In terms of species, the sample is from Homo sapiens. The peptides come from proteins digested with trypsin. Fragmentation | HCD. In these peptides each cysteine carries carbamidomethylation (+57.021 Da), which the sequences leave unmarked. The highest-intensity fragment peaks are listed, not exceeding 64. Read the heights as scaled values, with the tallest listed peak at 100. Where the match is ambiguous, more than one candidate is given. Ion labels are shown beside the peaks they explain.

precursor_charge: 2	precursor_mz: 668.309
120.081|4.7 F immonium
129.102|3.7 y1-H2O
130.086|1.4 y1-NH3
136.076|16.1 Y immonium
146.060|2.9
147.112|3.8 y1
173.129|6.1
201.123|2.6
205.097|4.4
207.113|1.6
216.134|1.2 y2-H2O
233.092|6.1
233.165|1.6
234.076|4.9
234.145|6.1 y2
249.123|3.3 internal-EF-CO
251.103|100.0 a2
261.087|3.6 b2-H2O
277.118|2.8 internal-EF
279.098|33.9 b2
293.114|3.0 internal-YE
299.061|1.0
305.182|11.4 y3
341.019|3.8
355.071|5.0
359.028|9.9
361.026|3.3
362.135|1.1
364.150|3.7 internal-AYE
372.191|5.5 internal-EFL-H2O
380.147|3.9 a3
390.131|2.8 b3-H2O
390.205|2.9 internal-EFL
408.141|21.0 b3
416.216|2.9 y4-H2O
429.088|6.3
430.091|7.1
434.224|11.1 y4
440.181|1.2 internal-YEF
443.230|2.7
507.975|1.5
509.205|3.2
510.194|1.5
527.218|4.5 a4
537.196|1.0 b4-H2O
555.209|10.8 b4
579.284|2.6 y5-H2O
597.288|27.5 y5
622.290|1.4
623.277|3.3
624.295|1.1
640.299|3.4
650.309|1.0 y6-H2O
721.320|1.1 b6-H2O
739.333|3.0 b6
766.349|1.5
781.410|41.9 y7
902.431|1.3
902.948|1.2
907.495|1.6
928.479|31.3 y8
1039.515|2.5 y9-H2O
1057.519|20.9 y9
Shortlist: {"N[Deamidated]YEFLAYEASK": "high, 99%"}
Mods: deamidation on N1
Elemental formula: C62H86N12O21
Calculated mass: 1334.6030 Da
Backbone bonds with an ion: 8 of 10
Protein's organism: Homo sapiens